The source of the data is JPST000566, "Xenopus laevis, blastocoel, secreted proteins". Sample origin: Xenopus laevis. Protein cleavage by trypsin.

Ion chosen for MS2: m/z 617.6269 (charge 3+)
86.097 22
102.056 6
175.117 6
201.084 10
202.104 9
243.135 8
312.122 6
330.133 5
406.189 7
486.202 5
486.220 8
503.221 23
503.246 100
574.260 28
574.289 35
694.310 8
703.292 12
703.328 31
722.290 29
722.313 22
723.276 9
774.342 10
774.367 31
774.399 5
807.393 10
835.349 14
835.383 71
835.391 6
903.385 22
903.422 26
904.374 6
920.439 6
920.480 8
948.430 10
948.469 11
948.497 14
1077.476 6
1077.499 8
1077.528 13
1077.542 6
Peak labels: y1 at 175.117, y3 at 406.189, y4 at 503.246, y5 at 574.289, y6 at 703.328, y7 at 774.367, y8 at 903.385, b5 at 722.290, b6 at 835.383, b7 at 948.469, b8 at 1077.499, y4-NH3 at 486.220, y13-H2O^2 at 774.342, a1 at 102.056, a5 at 694.310, a6 at 807.393, a7 at 920.480, internal-EA at 201.084, internal-EL at 243.135, internal-EAE-H2O at 312.122, internal-EAE at 330.133, imm L/I at 86.097, y8+i at 904.374
Proposed peptides:
- ERC(cam)FELIEAEAPAC(cam)R (0.99)
Modifications: carbamidomethylation on C3 and carbamidomethylation on C14 | Calculated monoisotopic mass: 1849.8451 Da | Error: +7.4 ppm | Intensity explained: 68% | Bond coverage: 9 of 14 | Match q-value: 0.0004 | Precursor neutral mass: 1849.859 Da | Stretches of unproven order: E1-E5, A13-C14